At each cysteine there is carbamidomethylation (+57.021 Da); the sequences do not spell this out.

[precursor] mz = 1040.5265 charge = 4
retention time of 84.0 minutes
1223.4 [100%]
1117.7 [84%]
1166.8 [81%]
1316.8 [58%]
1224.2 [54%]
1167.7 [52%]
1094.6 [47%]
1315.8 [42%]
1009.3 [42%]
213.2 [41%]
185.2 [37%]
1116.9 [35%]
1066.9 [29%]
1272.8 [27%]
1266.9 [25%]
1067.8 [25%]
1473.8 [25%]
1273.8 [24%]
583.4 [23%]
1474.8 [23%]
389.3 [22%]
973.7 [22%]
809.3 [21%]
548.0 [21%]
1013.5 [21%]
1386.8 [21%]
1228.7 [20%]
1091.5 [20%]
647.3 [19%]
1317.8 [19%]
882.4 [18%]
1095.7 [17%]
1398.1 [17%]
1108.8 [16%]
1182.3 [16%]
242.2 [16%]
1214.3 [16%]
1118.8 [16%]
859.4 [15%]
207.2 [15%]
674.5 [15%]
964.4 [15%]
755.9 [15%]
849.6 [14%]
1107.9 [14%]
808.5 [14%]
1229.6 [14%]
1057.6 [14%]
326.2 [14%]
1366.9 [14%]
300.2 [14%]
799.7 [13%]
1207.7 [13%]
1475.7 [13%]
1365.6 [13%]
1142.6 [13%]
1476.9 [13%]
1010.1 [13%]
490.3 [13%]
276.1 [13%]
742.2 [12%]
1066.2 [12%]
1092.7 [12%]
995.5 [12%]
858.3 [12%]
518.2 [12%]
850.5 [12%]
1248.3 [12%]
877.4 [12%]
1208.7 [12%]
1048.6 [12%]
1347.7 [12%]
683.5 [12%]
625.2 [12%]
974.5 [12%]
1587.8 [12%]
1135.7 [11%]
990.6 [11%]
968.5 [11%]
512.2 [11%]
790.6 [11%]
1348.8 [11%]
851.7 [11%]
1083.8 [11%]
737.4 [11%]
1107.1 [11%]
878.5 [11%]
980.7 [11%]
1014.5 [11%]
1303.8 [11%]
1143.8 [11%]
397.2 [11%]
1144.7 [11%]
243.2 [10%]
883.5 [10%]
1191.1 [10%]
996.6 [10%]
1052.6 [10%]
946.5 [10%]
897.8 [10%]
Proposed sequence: VILKEPGLEDLGTYSVIVTDADEDISASHTLTEEELEK
Posterior probability: 99%
Molecular formula: C181H292N42O69
Monoisotopic mass: 4158.0631 Da
From protein: Myomesin-3 (MYOM3, Q5VTT5)
Marked peaks: 185.2 a2, 213.2 b2, 276.1 y2, 326.2 b3, 389.3 y3, 490.3 b9²⁺, 518.2 y4, 548.0 b10²⁺, 583.4 b5, 647.3 y5, 683.5 b13²⁺, 737.4 y13²⁺ or b7, 808.5 b15²⁺, 859.4 y7-H2O, 877.4 y7, 990.6 y8, 1009.3 y18²⁺, 1091.5 y9, 1092.7 y9 M+1, 1094.6 b10, 1095.7 b10 M+1, 1116.9 y20²⁺, 1166.8 y21²⁺, 1207.7 b11, 1208.7 b11 M+1, 1223.4 y22²⁺, 1228.7 y10, 1229.6 y10 M+1, 1272.8 y23²⁺, 1315.8 y11 or y24²⁺, 1386.8 y12, 1473.8 y13, 1474.8 y13 M+1

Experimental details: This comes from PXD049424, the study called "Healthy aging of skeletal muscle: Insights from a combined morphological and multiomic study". Derived from Homo sapiens. The sample: material: skeletal muscle biopsy; clinical group: healthy (no neuromuscular disorder); extract: whole tissue protein lysate, tryptic digest. The digestion used trypsin. Precursors were fragmented using HCD; instrument: Orbitrap Fusion Lumos. Expect fragment mass errors of up to 0.5 m/z.